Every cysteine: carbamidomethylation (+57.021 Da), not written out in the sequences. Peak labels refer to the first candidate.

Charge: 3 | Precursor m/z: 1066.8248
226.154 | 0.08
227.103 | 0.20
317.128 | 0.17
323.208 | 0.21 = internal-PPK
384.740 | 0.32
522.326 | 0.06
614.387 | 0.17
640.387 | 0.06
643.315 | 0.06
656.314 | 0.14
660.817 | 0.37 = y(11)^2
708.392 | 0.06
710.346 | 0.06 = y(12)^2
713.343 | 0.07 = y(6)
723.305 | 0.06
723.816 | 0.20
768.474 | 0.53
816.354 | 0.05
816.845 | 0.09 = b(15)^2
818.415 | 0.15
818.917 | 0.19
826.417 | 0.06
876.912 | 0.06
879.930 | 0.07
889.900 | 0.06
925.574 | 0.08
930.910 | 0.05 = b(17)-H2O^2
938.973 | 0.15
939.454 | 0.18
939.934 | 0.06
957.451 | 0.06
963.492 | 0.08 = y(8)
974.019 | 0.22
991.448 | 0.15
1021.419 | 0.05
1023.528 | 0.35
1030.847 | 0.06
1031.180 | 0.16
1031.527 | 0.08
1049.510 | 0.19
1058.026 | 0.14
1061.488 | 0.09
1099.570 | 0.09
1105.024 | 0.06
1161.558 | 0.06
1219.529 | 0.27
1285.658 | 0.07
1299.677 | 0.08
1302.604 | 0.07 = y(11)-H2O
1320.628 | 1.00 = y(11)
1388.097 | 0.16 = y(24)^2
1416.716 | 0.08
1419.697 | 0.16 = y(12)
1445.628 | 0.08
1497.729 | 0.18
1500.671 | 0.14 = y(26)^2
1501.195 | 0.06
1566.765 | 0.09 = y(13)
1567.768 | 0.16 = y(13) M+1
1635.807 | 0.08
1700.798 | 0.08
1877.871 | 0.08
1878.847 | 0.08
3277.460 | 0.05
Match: TPPKPEDDGGEN[Ammonia-loss]PEWFVPEMHLSNYTTK, 0.30
Observed mass: 3197.453 Da

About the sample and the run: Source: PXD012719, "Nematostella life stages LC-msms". In terms of species, the sample is from Nematostella vectensis. Protein digestion was performed with trypsin. MS/MS on Q Exactive, fragmentation by HCD.